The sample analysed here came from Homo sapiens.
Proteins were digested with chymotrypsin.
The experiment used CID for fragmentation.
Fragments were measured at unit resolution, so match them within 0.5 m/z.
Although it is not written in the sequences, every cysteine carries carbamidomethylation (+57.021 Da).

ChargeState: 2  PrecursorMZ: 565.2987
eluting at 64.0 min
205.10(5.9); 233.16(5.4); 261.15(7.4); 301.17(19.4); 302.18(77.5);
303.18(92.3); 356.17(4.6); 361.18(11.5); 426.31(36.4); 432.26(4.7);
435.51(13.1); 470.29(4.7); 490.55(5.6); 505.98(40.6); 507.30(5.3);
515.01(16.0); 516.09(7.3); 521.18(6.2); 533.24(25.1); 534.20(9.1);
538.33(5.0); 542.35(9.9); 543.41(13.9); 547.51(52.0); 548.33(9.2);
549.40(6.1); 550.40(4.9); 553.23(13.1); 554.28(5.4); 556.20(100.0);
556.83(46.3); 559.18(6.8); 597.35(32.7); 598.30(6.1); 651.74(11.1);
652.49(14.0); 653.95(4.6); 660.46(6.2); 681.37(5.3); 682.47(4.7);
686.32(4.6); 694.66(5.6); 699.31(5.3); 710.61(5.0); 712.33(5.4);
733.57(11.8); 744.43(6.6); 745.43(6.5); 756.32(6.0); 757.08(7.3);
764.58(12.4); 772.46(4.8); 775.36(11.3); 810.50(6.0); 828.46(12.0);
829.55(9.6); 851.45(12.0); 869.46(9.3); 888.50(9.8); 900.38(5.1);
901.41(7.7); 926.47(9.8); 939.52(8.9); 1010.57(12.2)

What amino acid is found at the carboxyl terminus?
T (threonine).

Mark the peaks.
233.16,a2
261.15,b2
533.24,y5
534.20,y5 13C
556.20,precursor-H2O++
597.35,b6
598.30,b6 13C
712.33,b7
772.46,y8
851.45,y9-H2O
869.46,y9
939.52,b9
1010.57,b10

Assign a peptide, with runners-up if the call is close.
IFPPAADQVAT [very strong]

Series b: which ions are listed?
b2, b6, b7, b9 and b10.

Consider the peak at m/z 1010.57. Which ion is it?
Ion: b10. m/z: 1010.57. Corresponds to the first 10 residues (IFPPAADQVA), charge 1+.

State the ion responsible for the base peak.
Ion precursor-H2O++ is the peak at m/z 556.20: the whole peptide after loss of water.

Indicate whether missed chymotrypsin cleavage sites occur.
It has none.